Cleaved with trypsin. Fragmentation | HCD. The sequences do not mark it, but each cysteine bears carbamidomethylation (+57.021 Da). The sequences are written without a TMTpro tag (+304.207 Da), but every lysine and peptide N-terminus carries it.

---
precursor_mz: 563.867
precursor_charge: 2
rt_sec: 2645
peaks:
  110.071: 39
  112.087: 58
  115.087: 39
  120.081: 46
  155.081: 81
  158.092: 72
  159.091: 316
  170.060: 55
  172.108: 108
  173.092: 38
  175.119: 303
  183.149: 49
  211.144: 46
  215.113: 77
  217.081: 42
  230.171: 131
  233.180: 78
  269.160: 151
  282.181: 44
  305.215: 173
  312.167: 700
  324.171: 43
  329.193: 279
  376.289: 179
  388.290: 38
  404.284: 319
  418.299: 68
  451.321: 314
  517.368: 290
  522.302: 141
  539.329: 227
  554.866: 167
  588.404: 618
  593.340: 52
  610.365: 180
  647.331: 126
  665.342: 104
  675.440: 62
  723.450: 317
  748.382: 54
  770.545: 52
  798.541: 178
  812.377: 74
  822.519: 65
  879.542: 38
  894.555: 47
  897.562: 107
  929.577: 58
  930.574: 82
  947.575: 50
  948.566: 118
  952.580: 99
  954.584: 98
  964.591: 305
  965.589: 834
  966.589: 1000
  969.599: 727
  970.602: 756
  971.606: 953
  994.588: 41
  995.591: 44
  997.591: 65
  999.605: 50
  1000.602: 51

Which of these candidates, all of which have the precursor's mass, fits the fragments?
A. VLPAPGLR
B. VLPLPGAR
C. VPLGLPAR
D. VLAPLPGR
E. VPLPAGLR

Choose D, VLAPLPGR. Matched b and y ions by option: 5 for A, 5 for B, 3 for C, 9 for D and 3 for E.

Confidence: 99%
Annotation: y1 at 175.119, y3 at 329.193, y5 at 539.329, y6 at 610.365, y7 at 723.450, b1 at 404.284, b2 at 517.368, b3 at 588.404, b5 at 798.541, y1-NH3 at 158.092, y2-NH3 at 215.113, y3-NH3 at 312.167, y5-NH3 at 522.302, y6-NH3 at 593.340, a1 at 376.289, a5 at 770.545, p-H2O^2 at 554.866, int(LAP) at 282.181, R-NH3 immonium at 112.087, whole tag at 305.215